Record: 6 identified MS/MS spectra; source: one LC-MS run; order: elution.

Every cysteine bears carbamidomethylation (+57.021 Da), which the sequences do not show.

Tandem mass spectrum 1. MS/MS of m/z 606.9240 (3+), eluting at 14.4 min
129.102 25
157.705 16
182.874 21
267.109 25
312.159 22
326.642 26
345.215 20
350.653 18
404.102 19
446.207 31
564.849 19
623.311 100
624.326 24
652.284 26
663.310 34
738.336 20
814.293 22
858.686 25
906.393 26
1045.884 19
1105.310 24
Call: EHIGGCCVNEGCTPTK, probability 0.90
Annotated peaks: 345.215 = y3; 663.310 = y6; 906.393 = y8; 267.109 = b2; 814.293 = b7; 129.102 = y1-H2O

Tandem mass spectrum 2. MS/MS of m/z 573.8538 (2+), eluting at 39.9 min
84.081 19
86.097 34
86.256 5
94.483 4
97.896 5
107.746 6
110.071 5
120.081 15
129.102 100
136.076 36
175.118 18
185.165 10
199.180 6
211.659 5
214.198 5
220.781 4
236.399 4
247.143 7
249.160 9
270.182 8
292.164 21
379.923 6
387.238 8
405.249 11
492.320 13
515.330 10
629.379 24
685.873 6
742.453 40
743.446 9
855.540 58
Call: YKLLNGLAVR, probability 0.99
Annotated peaks: 175.118 = y1; 515.330 = y5; 629.379 = y6; 742.453 = y7; 855.540 = y8; 492.320 = y9^2+; 292.164 = b2; 405.249 = b3; 387.238 = b3-H2O; 84.081 = imm(K-NH3); 86.097 = imm(L/I); 136.076 = imm(Y)

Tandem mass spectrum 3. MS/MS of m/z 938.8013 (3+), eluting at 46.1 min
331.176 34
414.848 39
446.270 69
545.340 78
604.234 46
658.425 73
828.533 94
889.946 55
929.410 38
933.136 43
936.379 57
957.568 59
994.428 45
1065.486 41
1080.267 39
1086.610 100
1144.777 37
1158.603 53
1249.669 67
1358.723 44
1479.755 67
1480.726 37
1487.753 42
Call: YDSTHGQFKGTIETYEEGLIVNGKK, probability 0.90
Annotated peaks: 446.270 = y4; 545.340 = y5; 658.425 = y6; 828.533 = y8; 957.568 = y9; 1086.610 = y10; 1249.669 = y11; 1479.755 = y13; 604.234 = b5; 936.379 = b8; 929.410 = b16^2+; 933.136 = p-NH3^3+

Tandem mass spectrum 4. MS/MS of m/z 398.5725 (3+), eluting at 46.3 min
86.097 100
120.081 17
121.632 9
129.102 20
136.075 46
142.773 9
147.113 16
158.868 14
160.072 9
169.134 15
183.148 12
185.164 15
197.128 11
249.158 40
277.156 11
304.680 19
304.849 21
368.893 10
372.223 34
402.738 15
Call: IYLPVHVPGAK, probability 0.98
Annotated peaks: 147.113 = y1; 372.223 = y4; 304.680 = y6^2+; 402.738 = y8^2+; 277.156 = b2; 129.102 = y1-H2O; 249.158 = a2; 169.134 = int. PV-CO; 197.128 = int. PV; 86.097 = imm(L/I); 136.075 = imm(Y)

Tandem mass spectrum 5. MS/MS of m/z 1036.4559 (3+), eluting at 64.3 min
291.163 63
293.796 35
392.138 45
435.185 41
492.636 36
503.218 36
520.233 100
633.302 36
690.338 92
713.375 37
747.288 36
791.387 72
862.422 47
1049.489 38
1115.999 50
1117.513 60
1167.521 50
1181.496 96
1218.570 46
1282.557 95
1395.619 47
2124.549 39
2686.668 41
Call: FEDGPNSTGVYMQASQLTGM[Oxidation]DATGINDGSK, probability 0.90
Annotated peaks: 291.163 = y3; 520.233 = y5; 690.338 = y7; 791.387 = y8; 862.422 = y9; 1181.496 = y12; 1282.557 = y13; 1395.619 = y14; 392.138 = b3; 747.288 = b7; 503.218 = y5-NH3

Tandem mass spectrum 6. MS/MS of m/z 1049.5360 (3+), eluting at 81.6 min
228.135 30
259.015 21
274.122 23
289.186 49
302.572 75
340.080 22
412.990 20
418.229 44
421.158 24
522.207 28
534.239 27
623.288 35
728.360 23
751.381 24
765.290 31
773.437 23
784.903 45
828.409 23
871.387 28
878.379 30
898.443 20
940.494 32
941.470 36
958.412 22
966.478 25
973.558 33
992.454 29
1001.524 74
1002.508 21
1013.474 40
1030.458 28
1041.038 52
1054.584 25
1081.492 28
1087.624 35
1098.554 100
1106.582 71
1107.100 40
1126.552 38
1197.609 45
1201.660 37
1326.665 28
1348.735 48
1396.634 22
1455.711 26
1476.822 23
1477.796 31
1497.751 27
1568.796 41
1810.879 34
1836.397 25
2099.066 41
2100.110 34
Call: GIGADTM[Oxidation]CLIPPANQDKFDITVELIEAAK, probability 0.90
Annotated peaks: 289.186 = y3; 418.229 = y4; 773.437 = y7; 973.558 = y9; 1201.660 = y11; 1348.735 = y12; 1476.822 = y13; 1001.524 = y18^2+; 2099.066 = y19; 1106.582 = y20^2+; 228.135 = b3; 1041.038 = y19-H2O^2+; 1030.458 = b10-H2O; 421.158 = int. M[Oxidation]CL; 534.239 = int. M[Oxidation]CLI

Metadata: Derived from Aspergillus brasiliensis CBS 101740. Recorded for this sample: strain: CBS 101740; material: conidia; treatment: pulsed light; dose: 1.24 J/cm2. The sample was digested using trypsin. Mass spectrometer used: Q Exactive HF.